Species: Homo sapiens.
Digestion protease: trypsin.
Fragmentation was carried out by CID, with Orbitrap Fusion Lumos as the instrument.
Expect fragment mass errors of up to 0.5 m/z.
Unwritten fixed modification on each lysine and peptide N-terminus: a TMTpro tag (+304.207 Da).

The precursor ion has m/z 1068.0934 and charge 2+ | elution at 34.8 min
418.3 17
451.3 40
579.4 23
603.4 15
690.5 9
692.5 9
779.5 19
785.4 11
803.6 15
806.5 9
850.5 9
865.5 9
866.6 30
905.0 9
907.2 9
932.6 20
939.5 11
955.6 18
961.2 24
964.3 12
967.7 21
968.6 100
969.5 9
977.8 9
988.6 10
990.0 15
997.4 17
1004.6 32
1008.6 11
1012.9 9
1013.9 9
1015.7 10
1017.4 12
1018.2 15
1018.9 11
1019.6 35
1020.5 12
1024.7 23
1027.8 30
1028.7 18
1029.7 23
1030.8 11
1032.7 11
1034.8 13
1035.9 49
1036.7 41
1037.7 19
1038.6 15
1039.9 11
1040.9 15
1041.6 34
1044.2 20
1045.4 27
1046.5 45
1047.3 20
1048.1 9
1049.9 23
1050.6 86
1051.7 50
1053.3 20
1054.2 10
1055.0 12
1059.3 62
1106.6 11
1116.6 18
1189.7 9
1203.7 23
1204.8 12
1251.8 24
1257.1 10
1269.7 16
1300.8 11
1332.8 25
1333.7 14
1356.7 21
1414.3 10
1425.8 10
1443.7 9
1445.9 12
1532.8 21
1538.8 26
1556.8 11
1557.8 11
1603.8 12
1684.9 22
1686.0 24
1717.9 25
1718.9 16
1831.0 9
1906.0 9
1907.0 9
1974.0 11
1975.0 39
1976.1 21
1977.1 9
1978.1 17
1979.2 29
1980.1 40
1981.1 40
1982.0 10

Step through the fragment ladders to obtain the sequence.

The precursor ion (m/z 1068.0934, charge 2+) has a neutral mass of 2134.172 Da.

y series, read from the C-terminus, starting from water plus a proton (19.018):
y1 451.3: +432.3 = K(+304.21)
y2 579.4: +128.1 = Q
y3 692.5: +113.1 = L/I
y4 779.5: +87.0 = S
y5 866.6: +87.1 = S
y6 1029.7: +163.1 = Y
y7 1116.6: +86.9 = S
y8 1203.7: +87.1 = S
y9 1332.8: +129.1 = E
y10 1445.9: +113.1 = L/I
y11 1532.8: +86.9 = S
y13 1717.9: +185.1 = a gap (could be A + N, or G + Q, in either order)
Mass difference, last y ion to MH+: 417.3 = L/I with the terminal +304.21

b-ion ladder, read starting at the N-terminus, from a single proton (1.007):
b1 418.3: +417.3 = L/I with the terminal +304.21
b3 603.4: +185.1 = a gap (could be A + N, or G + Q, in either order)
b4 690.5: +87.1 = S
b5 803.6: +113.1 = L/I
b6 932.6: +129.0 = E
b7 1019.6: +87.0 = S
b8 1106.6: +87.0 = S
b9 1269.7: +163.1 = Y
b10 1356.7: +87.0 = S
b11 1443.7: +87.0 = S
b12 1556.8: +113.1 = L/I
b13 1684.9: +128.1 = Q
Step from the last b ion to MH+ less water: 432.3 = K(+304.21)

From these steps alone: L<gap 185.1>SLESSYSSLQK. Mass does not tell L from I, so L stands for either.

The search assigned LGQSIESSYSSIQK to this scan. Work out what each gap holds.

185.1 = GQ (calculated 185.080)
Whole peptide: calculated 2134.177 Da, measured 2134.172.

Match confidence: 0.99
Marked peaks: precursor-H2O++ = 1059.3 | y1 = 451.3 | b7 = 1019.6 | y5 = 866.6 | b12-H2O = 1538.8 | y9 = 1332.8 | y13 = 1717.9 | b13 isotope = 1686.0 | y6 = 1029.7 | y2 = 579.4 | y8 = 1203.7 | b13 = 1684.9 | y11 = 1532.8 | b10 = 1356.7 | b6 = 932.6 | y4 = 779.5 | y7 = 1116.6 | b1 = 418.3 | b9 = 1269.7 | y13 isotope = 1718.9 | b3 = 603.4 | b5 = 803.6 | y9 isotope = 1333.7 | y10 = 1445.9 | b7 isotope = 1020.5 | y8 isotope = 1204.8 | y6 isotope = 1030.8 | b12 = 1556.8 | b8 = 1106.6 | b12 isotope = 1557.8 | b5-H2O = 785.4 | b11-H2O = 1425.8 | b11 = 1443.7 | b4 = 690.5 | y3 = 692.5